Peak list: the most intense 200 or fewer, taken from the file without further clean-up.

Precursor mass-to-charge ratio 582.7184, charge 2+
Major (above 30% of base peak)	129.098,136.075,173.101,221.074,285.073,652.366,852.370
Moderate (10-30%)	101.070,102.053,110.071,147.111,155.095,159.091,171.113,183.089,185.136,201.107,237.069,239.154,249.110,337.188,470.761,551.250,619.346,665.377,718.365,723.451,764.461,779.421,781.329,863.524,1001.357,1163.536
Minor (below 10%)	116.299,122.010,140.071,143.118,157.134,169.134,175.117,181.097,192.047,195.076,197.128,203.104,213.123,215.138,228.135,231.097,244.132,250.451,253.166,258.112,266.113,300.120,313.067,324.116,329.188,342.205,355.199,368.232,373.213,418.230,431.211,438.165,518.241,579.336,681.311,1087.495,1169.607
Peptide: YC[+45.9877]AETLNC[+45.9877]R
ID confidence: 99%
Alternatives: none in contention
Mods: methylthio (MMTS) blocking on C2 and methylthio (MMTS) blocking on C8
Calculated mass: 1163.4232 Da
Mass error: -0.8 ppm
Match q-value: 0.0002
Order not fixed by the main ion series: E4-T5
Fragment assignments: 136.075 (imm Y), 175.117 (y1), 285.073 (a2), 313.067 (b2), 324.116 (y2), 438.165 (y3), 551.250 (y4), 781.329 (y6), 852.370 (y7), 1001.357 (y8)

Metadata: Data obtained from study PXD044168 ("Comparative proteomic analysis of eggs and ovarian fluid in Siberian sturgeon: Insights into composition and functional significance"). Species: Acipenser baerii. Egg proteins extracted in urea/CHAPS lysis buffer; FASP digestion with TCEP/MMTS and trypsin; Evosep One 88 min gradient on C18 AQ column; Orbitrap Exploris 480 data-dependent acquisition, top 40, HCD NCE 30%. The proteins had been digested by trypsin. The instrument in this experiment was Orbitrap Exploris 480.